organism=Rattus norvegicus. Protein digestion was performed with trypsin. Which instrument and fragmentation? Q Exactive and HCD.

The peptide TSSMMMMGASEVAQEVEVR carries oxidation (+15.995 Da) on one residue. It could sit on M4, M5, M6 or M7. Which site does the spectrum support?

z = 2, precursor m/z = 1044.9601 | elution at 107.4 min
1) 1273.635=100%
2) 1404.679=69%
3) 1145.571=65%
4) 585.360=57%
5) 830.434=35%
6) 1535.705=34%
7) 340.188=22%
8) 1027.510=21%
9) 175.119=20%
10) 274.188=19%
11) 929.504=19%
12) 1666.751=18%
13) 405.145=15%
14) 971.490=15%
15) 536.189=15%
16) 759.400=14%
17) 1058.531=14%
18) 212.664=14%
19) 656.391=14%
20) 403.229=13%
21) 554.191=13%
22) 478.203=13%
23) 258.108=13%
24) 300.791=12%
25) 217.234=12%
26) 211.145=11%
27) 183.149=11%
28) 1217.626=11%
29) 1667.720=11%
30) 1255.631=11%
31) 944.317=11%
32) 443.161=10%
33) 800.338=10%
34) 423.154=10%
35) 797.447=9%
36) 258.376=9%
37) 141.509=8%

M4 is the site: TSSM(+15.99)MMMGASEVAQEVEVR. A fit to b4 at 423.154 and y15 at 1666.751 is obtained with M4 and not with M5. The ion evidence from b5 at 554.191, y14 at 1535.705 and y15 at 1666.751 matches a modified M4 and not a modification on M6. y13 at 1404.679, y14 at 1535.705 and y15 at 1666.751 can be explained by M4 but not by M7.

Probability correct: 0.99
Fragment annotation: 1273.635: y12; 1404.679: y13; 1145.571: y10; 830.434: y7; 1535.705: y14; 175.119: y1; 274.188: y2; 929.504: y8; 1666.751: y15; 405.145: b4-H2O; 536.189: b5-H2O; 759.400: y6; 1058.531: y9; 403.229: y3; 554.191: b5; 258.108: b3-H2O; 1255.631: y12-H2O; 944.317: b9; 423.154: b4